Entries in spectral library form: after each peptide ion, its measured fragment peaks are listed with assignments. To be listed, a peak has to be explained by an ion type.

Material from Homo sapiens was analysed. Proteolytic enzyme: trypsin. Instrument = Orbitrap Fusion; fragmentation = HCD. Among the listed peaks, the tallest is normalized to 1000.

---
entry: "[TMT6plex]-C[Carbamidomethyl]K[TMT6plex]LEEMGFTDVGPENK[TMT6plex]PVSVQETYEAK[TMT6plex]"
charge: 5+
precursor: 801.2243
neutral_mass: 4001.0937
mz_array: [835.418, 447.311, 576.353, 136.075, 230.169, 376.274, 739.416, 913.464, 841.780, 884.953, 653.846, 727.381, 969.512, 840.463, 559.815, 237.123, 625.335, 120.080, 777.905, 265.118, 698.401, 169.133, 558.343, 341.144, 258.108, 936.160, 293.112, 495.294, 284.160, 907.151, 826.408, 197.128, 266.149, 187.107, 155.081, 1669.833, 159.112, 1080.590, 1118.622, 472.306, 511.285, 227.102, 1453.766]
intensity_array: [1000, 759, 644, 545, 435, 415, 346, 287, 265, 257, 253, 210, 170, 166, 152, 127, 120, 113, 108, 97, 96, 90, 86, 85, 80, 73, 72, 67, 66, 65, 62, 62, 61, 60, 55, 54, 50, 50, 47, 47, 45, 41, 39]
label: ["b10++", "y2", "y3", "imm. Y", "tag ion", "y1", "y4", "b12++", "b16+++", "b11++", "b7++", "b8++", "y6", "y5", "b5++", "int TY-CO", "b6++", "imm. F", "b9++", "int TY", "int PENK[TMT6plex]", "int PV-CO", "y3-H2O", "int PEN", "int QE", "b19+++", "int YE", "b4++", "int PVS", "b18+++", "b10-H2O++", "int PV", "int PVS-H2O", "int VS", "int GP", "b10", "int VS-CO", "y15-NH3++", "b5", "int NK[TMT6plex]", "int PVSVQ", "int PE", "b8"]
Estimated probability: 99%